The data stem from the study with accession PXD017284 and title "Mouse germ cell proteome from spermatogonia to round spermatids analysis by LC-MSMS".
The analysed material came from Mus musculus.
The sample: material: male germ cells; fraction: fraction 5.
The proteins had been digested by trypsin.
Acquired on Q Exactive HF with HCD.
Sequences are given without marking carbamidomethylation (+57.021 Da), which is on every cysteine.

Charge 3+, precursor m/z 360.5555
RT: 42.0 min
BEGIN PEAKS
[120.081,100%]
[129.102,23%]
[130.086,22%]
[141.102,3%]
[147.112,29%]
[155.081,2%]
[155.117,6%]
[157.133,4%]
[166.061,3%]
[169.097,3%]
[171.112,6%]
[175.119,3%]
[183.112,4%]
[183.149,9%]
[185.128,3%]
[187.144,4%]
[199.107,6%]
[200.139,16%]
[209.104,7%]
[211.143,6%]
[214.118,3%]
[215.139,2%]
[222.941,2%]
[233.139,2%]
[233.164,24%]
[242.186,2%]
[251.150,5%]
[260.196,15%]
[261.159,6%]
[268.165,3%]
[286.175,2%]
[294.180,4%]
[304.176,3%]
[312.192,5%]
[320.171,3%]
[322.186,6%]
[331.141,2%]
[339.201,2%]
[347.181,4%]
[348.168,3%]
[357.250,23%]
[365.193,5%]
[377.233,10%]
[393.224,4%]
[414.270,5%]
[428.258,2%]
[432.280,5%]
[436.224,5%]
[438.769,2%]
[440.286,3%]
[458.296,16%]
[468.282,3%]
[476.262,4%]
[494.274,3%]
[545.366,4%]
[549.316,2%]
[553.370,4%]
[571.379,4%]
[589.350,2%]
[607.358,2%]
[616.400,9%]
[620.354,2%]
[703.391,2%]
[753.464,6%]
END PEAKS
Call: VNIHAIATLK
Posterior probability: 0.99
Mods: none; Molecular formula: C49H86N14O13; Monoisotopic mass: 1078.6499 Da; Intensity explained: 31%; Backbone bonds with an ion: 7 of 9; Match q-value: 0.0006; Protein's organism: Mus musculus; Observed mass: 1078.645 Da; Stretches of unproven order: V1-N2, A7-T8
Annotated peaks: 147.112: y1, 129.102: y1-H2O, 130.086: y1-NH3, 260.196: y2, 377.233: y7²⁺, 616.400: y6, 753.464: y7, 322.186: internal-IHA, 414.270: y4-H2O, 432.280: y4, 365.193: internal-NIH, 393.224: internal-HAIA, 545.366: y5, 214.118: b2, 268.165: internal-IAT-H2O, 242.186: y2-H2O, 286.175: internal-IAT